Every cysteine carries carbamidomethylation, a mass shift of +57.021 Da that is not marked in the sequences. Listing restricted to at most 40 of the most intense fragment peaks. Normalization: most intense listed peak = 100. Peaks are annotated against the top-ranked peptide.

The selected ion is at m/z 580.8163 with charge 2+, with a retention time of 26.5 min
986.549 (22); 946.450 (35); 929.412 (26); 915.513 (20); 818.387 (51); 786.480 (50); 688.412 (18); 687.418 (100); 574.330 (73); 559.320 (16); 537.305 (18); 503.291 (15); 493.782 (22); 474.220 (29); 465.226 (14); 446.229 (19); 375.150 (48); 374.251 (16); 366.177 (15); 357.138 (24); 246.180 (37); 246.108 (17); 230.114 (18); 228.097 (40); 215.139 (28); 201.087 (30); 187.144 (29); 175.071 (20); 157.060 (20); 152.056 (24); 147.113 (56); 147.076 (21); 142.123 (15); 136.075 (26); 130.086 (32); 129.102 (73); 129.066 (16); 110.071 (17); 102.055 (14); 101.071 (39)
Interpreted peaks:
y1	147.11
y3	374.25
y4	503.29
y5	574.33
y6	687.42
y7	786.48
y8	915.51
y9	986.55
y9++	493.78
y10++	537.31
b2	175.07
b3	246.11
b4	375.15
b5	474.22
y1-H2O	129.10
y1-NH3	130.09
b2-H2O	157.06
b3-H2O	228.10
b4-H2O	357.14
a2	147.08
int. AE	201.09
imm E	102.06
Matches:
1. SSAEVIAQ[Deamidated]ARK - 0.98
Modifications: deamidation on Q8 | Theoretical neutral mass: 1159.6197 Da | Precursor mass error: -1.4 ppm | Explained intensity: 63% | Cleavages seen: 9 of 10 | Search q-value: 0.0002 | Protein: Dihydropyrimidinase-related protein 2 (DPYSL2, Q16555) | Residues: 259-269 | Taxon: Homo sapiens | Precursor neutral mass: 1159.618 Da | Stretches of unproven order: A9-R10

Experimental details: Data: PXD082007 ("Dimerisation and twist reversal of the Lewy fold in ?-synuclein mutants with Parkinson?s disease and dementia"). The sample was obtained from Homo sapiens. Conditions of this sample: material: brain; extract: sarkosyl-insoluble fraction; method: label-free LC-MS/MS, Q Exactive Plus. Cleavage enzyme: trypsin. The method of fragmentation was HCD.